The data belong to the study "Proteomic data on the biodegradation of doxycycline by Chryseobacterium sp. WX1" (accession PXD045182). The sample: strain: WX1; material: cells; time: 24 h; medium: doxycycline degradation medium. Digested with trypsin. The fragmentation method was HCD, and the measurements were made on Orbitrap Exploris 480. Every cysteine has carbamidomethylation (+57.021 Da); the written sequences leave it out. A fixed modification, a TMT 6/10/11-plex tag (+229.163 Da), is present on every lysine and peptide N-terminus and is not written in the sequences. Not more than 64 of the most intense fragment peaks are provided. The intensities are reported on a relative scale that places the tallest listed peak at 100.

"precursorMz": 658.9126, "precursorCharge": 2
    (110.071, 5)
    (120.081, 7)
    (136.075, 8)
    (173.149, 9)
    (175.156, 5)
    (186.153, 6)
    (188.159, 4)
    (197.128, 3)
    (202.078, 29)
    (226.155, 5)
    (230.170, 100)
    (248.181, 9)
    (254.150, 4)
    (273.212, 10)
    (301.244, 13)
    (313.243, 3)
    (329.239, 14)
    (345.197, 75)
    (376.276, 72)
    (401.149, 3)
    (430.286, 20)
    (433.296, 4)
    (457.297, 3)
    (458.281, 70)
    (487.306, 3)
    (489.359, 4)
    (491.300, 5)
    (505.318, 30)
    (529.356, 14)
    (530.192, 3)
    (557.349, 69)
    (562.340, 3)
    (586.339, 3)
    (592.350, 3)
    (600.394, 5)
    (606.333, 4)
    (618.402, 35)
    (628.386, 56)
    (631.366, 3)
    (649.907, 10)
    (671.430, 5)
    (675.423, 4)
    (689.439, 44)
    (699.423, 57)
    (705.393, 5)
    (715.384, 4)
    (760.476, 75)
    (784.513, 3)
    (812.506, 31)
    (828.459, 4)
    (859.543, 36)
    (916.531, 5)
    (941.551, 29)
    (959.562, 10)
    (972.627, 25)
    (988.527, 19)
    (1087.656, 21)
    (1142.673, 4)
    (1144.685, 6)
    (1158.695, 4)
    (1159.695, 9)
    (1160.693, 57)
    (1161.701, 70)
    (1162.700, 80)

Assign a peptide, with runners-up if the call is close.
DLVAALEK
Assignment confidence: very strong

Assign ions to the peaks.
cleaved tag: 230.170
y5: 760.476
b1: 345.197
y1: 376.276
b2: 458.281
b3: 557.349
b5: 699.423
b4: 628.386
y4: 689.439
y6: 859.543
y3: 618.402
b6: 812.506
y2: 505.318
b7: 941.551
y7: 972.627
a2: 430.286
a3: 529.356
precursor-H2O++: 649.907
y3-H2O: 600.394
y4-H2O: 671.430
a6: 784.513
y2-H2O: 487.306

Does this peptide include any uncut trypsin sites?
Missed sites: 0.

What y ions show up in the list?
y1, y2, y3, y4, y5, y6 and y7.